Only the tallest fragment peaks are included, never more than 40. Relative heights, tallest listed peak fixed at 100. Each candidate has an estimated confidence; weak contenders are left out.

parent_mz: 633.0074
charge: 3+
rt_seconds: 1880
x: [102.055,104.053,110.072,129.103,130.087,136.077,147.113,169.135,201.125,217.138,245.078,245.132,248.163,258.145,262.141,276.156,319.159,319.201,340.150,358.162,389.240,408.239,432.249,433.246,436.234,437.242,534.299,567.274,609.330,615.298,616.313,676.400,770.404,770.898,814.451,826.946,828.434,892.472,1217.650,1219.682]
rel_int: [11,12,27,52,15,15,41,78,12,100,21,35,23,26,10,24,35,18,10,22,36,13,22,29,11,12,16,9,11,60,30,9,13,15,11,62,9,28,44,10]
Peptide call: IMLANHPDKGGSPFLATK (very likely, 90%)
Chemical formula: C85H137N23O24S; Precursor error: +4.0 ppm; Matched intensity: 51%; Bonds covered: 8 of 17; Species: Saccharomyces cerevisiae; Measured neutral mass: 1896.000 Da; Order taken from the database: A4-H6, P7-S12, P13-L15
Fragment matches:
104.053	M immonium
110.072	H immonium
129.103	y1-H2O
130.087	y1-NH3
147.113	y1
217.138	a2
245.132	b2
248.163	y2
319.201	y3
433.246	int. FLAT
436.234	int. LANH
609.330	y12++
676.400	y6
770.404	y15++
826.946	y16++
892.472	y17++
1217.650	y12

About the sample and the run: The sample originates from Saccharomyces cerevisiae. Conditions of this sample: material: mitochondria; genotype: wild type; method: Orbitrap Exploris 480, DDA positive mode. Cleaved with trypsin. Ions fragmented via HCD.